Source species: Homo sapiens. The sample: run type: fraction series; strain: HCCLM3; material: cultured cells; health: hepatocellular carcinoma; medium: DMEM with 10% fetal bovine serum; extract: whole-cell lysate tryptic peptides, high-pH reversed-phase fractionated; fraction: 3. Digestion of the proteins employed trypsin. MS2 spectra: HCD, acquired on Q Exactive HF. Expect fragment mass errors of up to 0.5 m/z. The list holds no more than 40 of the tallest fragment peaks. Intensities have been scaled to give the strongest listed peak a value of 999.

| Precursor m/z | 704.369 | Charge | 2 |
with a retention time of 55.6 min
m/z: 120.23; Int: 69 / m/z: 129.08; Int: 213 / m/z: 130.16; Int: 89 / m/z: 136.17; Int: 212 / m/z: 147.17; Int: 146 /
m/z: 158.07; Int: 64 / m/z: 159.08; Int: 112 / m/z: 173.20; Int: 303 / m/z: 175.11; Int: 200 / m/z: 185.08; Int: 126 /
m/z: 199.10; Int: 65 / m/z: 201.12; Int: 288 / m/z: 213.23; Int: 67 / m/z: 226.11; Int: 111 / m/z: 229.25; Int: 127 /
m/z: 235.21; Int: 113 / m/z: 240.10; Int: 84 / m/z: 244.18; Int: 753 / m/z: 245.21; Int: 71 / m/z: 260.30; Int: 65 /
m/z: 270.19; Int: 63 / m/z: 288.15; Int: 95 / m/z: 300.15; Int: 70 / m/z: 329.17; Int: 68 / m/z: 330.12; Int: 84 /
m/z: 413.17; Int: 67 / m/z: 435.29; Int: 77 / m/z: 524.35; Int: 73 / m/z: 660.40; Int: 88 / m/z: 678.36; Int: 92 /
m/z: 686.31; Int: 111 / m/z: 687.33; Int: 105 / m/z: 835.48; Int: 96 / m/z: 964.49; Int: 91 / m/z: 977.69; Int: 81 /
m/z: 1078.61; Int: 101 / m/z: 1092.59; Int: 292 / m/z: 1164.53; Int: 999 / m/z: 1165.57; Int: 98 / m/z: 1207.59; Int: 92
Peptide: SLETSLVPLSDPK and a sodium ion in place of a proton (+21.982 Da), position not fixed by the fragments
How sure: highly likely, 90%
Alternatives: n/a
Taxon: Homo sapiens | Precursor neutral mass: 1406.723 Da
Interpreted peaks: 147.17 y1 +K; 244.18 y2 +P; 678.36 y6; 977.69 y9 +SLV; 1078.61 y10 +T; 1207.59 y11 +E; 201.12 b2 +SL; 330.12 b3 +E; 1164.53 b11; 129.08 y1-H2O; 226.11 y2-H2O; 413.17 b4-H2O; 173.20 a2; 1165.57 b11 isotope